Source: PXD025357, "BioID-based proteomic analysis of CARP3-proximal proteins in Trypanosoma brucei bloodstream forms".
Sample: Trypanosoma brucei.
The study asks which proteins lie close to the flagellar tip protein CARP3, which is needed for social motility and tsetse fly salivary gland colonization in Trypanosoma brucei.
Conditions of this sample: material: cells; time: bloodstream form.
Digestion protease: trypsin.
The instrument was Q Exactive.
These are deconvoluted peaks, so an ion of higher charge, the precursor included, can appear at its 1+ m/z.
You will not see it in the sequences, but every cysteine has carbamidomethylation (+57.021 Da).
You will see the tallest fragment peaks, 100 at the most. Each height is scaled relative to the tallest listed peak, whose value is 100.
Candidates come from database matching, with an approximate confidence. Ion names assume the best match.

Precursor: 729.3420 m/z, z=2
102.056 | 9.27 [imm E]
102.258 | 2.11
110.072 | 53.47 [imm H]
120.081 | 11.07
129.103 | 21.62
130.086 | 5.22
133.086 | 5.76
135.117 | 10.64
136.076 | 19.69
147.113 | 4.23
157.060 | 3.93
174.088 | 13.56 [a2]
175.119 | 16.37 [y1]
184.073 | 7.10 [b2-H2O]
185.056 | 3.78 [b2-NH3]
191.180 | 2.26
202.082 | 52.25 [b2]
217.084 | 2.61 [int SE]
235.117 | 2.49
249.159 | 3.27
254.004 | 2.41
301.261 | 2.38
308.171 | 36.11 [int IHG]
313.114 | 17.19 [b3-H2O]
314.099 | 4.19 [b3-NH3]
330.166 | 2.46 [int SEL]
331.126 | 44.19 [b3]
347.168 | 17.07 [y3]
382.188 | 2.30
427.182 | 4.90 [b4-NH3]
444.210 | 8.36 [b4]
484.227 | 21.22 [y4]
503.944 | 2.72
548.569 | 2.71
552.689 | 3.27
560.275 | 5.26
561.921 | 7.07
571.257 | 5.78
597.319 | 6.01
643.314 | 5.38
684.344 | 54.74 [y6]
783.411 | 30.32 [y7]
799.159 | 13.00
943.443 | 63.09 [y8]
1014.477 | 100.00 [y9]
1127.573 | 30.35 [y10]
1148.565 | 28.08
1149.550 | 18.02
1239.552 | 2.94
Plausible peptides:
#1 NSELACVSIHGDR 0.99
Elemental formula: C58H96N20O22S; Calculated mass: 1456.6729 Da; Precursor error: -2.4 ppm; Share of listed intensity explained: 75%; Bonds covered: 9 of 12; Protein: Probable eukaryotic initiation factor 4A (Tb10.61.2130, Q388E8); Position in protein: 434-446; Protein's organism: Trypanosoma brucei; Neutral mass: 1456.669 Da; Order not shown by the fragments: N1-S2, S8-I9, G11-D12